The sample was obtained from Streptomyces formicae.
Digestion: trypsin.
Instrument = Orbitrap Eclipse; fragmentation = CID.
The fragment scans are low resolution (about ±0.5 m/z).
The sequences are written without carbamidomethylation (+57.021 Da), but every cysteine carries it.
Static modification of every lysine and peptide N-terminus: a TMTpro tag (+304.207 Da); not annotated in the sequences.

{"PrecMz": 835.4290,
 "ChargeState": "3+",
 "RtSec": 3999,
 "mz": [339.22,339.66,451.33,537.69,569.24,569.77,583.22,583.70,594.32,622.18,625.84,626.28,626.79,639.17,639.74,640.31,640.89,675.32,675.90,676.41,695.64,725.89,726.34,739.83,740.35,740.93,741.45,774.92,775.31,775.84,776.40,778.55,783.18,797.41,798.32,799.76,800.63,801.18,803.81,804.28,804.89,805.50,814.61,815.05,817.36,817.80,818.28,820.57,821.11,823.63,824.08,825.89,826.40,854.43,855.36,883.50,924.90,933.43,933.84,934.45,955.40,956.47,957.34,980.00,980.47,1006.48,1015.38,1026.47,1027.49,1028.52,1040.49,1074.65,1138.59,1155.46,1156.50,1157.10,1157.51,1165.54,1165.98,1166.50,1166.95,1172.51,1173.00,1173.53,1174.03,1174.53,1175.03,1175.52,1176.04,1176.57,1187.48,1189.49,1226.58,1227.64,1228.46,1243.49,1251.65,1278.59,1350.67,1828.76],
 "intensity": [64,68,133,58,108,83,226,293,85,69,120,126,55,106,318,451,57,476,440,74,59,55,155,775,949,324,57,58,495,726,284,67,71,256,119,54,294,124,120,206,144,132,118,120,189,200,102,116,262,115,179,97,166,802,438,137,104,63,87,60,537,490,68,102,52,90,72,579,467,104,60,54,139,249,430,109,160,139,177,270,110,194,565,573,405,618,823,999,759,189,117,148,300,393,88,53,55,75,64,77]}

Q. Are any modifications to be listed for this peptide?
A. No modification to report.

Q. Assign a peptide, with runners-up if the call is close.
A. TRDQLSCIAEATGGTYTSIR
Confidence in the match: 0.99
Also possible: none

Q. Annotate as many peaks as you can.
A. b3++ at 339.66, y11-H2O++ at 569.24, b7++ at 583.22, y5 at 639.17, b8++ at 640.31, b9++ at 675.32, b10++ at 739.83, y6 at 740.35, b11++ at 775.84, y7 at 797.41, y7 13C at 798.32, b12-NH3++ or b12-H2O++ at 817.36, b12++ at 826.40, y8 at 854.43, y8 13C at 855.36, b15-NH3++ or b15-H2O++ at 924.90, b15++ at 933.84, y9 at 955.40, b16-NH3++ or b16-H2O++ at 1006.48, y10 at 1026.47, y10 13C at 1027.49, y11 at 1155.46, b19-H2O++ at 1156.50, b19++ at 1165.98, y12 at 1226.58, b8 at 1278.59